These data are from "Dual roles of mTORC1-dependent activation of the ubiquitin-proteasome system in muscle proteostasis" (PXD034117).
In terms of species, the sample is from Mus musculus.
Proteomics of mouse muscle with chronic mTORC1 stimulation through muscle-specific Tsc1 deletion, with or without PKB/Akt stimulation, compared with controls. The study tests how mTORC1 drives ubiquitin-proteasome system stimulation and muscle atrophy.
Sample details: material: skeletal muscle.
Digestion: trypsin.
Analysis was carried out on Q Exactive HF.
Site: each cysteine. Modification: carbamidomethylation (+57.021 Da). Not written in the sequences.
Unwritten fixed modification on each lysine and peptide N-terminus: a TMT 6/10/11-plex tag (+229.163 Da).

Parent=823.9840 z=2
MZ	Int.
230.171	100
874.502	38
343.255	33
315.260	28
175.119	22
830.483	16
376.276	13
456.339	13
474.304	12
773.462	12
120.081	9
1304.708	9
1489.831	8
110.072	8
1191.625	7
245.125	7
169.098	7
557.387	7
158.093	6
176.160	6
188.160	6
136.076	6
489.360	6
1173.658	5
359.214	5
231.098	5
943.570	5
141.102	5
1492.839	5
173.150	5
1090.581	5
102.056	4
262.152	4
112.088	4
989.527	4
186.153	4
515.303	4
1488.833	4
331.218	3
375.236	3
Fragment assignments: 102.06 [E immonium]; 112.09 [R-NH3 immonium]; 158.09 [y1-NH3]; 175.12 [y1]; 230.17 [cleaved tag]; 231.10 [internal TE]; 245.13 [y2-NH3]; 262.15 [y2]; 315.26 [a1]; 343.26 [b1]; 375.24 [y3]; 456.34 [b2]; 474.30 [y4]; 557.39 [b3]; 773.46 [b5]; 830.48 [b6]; 874.50 [y8]; 943.57 [b7]; 989.53 [y9]; 1090.58 [y10]; 1173.66 [b9]; 1191.63 [y11]; 1304.71 [y12]
Candidates, best first:
1) ILTTDGLTEVISR, probability 99%
PTMs: only the fixed ones
Elemental formula: C69[13C]4H128N17[15N]O24
Precursor error: +4.9 ppm
Explained intensity: 77%
Protein match: Small ribosomal subunit protein bS21m (Mrps21, P58059)